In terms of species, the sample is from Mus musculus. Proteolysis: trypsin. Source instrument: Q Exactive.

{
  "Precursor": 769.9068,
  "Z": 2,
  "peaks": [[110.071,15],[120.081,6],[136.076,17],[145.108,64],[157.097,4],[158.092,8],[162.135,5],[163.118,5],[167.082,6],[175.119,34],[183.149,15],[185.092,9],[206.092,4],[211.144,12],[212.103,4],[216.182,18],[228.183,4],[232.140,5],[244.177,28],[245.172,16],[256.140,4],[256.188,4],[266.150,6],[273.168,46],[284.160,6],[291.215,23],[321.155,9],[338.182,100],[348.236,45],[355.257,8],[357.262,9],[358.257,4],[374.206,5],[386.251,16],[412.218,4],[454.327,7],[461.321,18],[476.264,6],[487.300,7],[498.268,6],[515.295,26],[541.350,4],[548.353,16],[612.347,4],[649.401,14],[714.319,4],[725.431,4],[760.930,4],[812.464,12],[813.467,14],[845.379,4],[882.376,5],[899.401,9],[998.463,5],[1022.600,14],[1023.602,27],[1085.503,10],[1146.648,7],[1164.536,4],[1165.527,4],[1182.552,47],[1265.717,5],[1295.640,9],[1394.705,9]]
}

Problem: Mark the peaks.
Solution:
* 175.12 = y1 +R
* 338.18 = y2 +Y
* 714.32 = y6
* 899.40 = y8 +QG
* 998.46 = y9 +V
* 1085.50 = y10 +S
* 1182.55 = y11 +P
* 1295.64 = y12 +L
* 244.18 = b1 +[+144.1021]-V
* 357.26 = b2 +L
* 541.35 = b4 +PS
* 158.09 = y1-NH3
* 321.16 = y2-NH3
* 882.38 = y8-NH3
* 1164.54 = y11-H2O
* 1165.53 = y11-NH3
* 216.18 = a1
* 266.15 = int PSV-H2O
* 284.16 = int PSV
* 412.22 = int PSVQ
* 120.08 = Imm-F
* 136.08 = Imm-Y
* 145.11 = intact tag

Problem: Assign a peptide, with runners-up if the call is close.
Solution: [+144.1021]-VLPSVQGGGFDYR
ID confidence: confident, 99%

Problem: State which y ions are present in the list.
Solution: y1, y2, y6, y8, y9, y10, y11 and y12.